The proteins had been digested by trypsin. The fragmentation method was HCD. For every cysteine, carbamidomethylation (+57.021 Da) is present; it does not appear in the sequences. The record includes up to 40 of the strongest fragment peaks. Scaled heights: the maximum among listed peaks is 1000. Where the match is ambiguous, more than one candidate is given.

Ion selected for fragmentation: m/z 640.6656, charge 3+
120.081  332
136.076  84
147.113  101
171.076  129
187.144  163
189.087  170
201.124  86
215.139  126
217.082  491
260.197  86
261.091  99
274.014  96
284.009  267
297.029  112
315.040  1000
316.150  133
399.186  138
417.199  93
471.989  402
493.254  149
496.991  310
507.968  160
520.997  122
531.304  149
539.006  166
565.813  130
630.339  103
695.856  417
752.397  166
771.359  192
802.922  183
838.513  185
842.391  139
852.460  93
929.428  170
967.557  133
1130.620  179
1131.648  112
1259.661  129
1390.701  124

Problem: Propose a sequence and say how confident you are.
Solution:
1. TDVTIMEYEGHALSLLK - confident

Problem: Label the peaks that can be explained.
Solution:
| m/z | ion |
|---|---|
| 136.08 | Imm-Y |
| 147.11 | y(1) |
| 187.14 | y(3)++ |
| 189.09 | a(2) |
| 201.12 | VT internal |
| 215.14 | TI internal |
| 217.08 | b(2) |
| 260.20 | y(2) |
| 261.09 | ME internal |
| 316.15 | b(3) |
| 399.19 | b(4)-H2O |
| 417.20 | b(4) |
| 565.81 | y(10)++ |
| 630.34 | y(11)++ |
| 695.86 | y(12)++ |
| 752.40 | y(13)++ |
| 802.92 | y(14)++ |
| 838.51 | y(8) |
| 852.46 | y(15)++ |
| 967.56 | y(9) |
| 1130.62 | y(10) |
| 1259.66 | y(11) |
| 1390.70 | y(12) |